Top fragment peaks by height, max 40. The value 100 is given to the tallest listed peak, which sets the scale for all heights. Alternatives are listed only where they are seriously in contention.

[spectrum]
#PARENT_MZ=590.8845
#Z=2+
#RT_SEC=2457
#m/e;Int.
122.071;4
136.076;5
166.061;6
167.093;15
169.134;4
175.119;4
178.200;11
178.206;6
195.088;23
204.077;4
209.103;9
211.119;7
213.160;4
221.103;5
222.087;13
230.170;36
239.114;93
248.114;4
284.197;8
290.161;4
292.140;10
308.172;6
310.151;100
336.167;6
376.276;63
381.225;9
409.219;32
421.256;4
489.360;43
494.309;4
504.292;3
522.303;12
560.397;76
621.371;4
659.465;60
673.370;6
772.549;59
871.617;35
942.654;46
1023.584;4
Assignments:
310.151 → b3
239.114 → b2
560.397 → y3
376.276 → y1
659.465 → y4
772.549 → y5
942.654 → y7
489.360 → y2
230.170 → whole tag
871.617 → y6
409.219 → b4
522.303 → b5
292.140 → b3-H2O
209.103 → int HA
381.225 → a4
284.197 → int AVL
211.119 → a2
308.172 → int HAV
221.103 → b2-H2O
621.371 → b6
494.309 → a5
421.256 → int HAVL
213.160 → int VL
504.292 → b5-H2O
Proposed sequence: THAVLVALK[+229.1629] (prob. 99%)
Elemental formula: C52[13C]4H98N13[15N]O13
Calculated monoisotopic mass: 1179.7542 Da
Mass error: +0.2 ppm
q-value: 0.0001
From protein: Proteasome subunit alpha type-1 (Psma1, Q9R1P4)
Position in protein: 42-50
Taxon: Mus musculus

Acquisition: Taxon: Mus musculus. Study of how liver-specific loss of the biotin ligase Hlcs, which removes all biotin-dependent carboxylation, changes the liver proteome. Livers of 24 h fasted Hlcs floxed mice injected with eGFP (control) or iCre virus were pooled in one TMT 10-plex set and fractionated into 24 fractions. Recorded for this sample: run type: fraction series; material: liver; genotype: Hlcs floxed; time: 24 h fasted; tmt mix: eGFP-injected control and iCre-injected Hlcs liver knockout; fraction: 4. Digested with trypsin. Which instrument and fragmentation? Orbitrap Fusion Lumos and HCD.